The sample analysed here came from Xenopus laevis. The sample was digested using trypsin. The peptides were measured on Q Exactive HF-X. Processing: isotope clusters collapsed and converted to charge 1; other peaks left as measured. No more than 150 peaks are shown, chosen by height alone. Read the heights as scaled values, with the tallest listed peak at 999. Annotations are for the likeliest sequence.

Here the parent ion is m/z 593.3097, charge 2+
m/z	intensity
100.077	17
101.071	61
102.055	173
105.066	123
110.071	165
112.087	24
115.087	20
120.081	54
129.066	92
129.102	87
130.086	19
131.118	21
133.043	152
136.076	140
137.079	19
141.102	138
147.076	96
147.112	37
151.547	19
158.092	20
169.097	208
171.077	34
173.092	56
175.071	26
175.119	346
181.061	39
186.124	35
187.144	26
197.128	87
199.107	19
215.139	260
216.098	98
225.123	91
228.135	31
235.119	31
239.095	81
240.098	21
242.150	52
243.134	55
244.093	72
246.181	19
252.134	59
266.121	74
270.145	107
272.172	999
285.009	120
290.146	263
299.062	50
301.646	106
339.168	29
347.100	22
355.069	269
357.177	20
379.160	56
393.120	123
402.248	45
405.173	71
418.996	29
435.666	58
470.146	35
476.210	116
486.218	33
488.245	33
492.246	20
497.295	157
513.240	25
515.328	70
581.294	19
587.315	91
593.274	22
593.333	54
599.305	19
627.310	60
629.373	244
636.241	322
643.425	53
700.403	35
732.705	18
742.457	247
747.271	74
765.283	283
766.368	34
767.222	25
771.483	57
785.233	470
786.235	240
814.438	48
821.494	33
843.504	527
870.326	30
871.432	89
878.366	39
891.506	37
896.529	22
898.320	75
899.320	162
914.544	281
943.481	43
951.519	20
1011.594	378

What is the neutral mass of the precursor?
1184.605 Da, from (m/z − 1.00728) × 2.

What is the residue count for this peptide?
A total of 10 residues.

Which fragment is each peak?
175.119 -> y1 | 272.172 -> y2 | 488.245 -> y4 | 587.315 -> y5 | 700.403 -> y6 | 814.438 -> y7 | 943.481 -> y8 | 243.134 -> b2 | 486.218 -> b4 | 599.305 -> b5 | 158.092 -> y1-NH3 | 225.123 -> b2-H2O | 581.294 -> b5-H2O | 102.055 -> a1 | 215.139 -> a2 | 339.168 -> internal IEN-H2O | 357.177 -> internal IEN | 112.087 -> immonium R-NH3

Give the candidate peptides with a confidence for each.
1) EIENIVTDPR (99%)

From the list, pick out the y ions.
y1, y2, y4, y5, y6, y7 and y8.

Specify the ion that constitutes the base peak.
The peak at m/z 272.172 is the ion y2, which here means the last 2 residues (PR), charge 1+.

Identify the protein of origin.
Collagen alpha-3(VI) chain isoform X1 (LOC398368, A0A8J1LTS1), residues 1770 to 1779 (shared; other genes: 2).